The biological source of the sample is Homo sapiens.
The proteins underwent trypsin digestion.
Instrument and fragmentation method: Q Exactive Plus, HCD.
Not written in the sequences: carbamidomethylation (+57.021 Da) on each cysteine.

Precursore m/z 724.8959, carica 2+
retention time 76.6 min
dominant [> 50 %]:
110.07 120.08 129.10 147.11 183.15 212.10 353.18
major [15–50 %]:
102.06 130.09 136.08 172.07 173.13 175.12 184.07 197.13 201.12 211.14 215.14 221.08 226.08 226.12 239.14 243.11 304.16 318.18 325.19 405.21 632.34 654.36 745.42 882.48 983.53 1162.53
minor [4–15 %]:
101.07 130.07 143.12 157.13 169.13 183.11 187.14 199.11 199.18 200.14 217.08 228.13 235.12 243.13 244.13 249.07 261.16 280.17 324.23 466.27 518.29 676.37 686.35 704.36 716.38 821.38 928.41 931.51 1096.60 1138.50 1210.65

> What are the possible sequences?
(+27.99)-LPNLTHLNLSGNK (0.90)

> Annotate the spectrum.
immonium H	110.07
y(1)-H2O	129.10
y(1)-NH3	130.09
y(1)	147.11
a(2)	211.14
b(2)	239.14
y(2)-NH3	244.13
y(2)	261.16
y(3)	318.18
a(3)	325.19
b(3)	353.18
y(4)	405.21
b(4)	466.27
y(5)	518.29
y(6)	632.34
y(12)²⁺	654.36
b(6)-H2O	686.35
b(6)	704.36
p-NH3²⁺	716.38
y(7)	745.42
y(8)	882.48
b(8)	931.51
y(9)	983.53
y(10)	1096.60
y(11)	1210.65

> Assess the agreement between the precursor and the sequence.
The m/z calculates to 724.8964, so the error is -0.7 ppm.